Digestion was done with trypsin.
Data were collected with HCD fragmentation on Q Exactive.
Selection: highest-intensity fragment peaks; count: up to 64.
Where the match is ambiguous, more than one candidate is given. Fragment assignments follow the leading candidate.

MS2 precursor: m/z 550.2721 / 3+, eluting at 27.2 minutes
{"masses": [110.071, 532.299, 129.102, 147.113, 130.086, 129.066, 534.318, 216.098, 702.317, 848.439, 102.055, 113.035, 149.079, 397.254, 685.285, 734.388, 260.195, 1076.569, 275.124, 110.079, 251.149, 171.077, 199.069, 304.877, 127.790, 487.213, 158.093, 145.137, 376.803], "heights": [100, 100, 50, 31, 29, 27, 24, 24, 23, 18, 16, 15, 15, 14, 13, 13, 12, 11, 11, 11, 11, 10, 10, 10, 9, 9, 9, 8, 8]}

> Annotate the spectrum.
102.055 imm(E), 110.071 imm(H), 129.102 y1-18, 130.086 y1-17, 147.113 y1, 199.069 b2-17, 216.098 b2, 251.149 internal HI, 260.195 y2, 275.124 internal HH, 397.254 y3, 487.213 internal NDKE, 534.318 y4, 685.285 b6-17, 702.317 b6, 734.388 y6, 848.439 y7, 1076.569 y9

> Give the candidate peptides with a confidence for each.
TNNDKEVNAEHHIK
Confidence in the match: 99%

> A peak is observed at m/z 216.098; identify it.
At m/z 216.098: b2, corresponding to the first 2 residues (TN), charge 1+.

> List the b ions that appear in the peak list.
b2 and b6.

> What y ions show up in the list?
y1, y2, y3, y4, y6, y7 and y9.

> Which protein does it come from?
Transport and Golgi organization protein 1 homolog (MIA3, Q5JRA6), residues 452 to 465.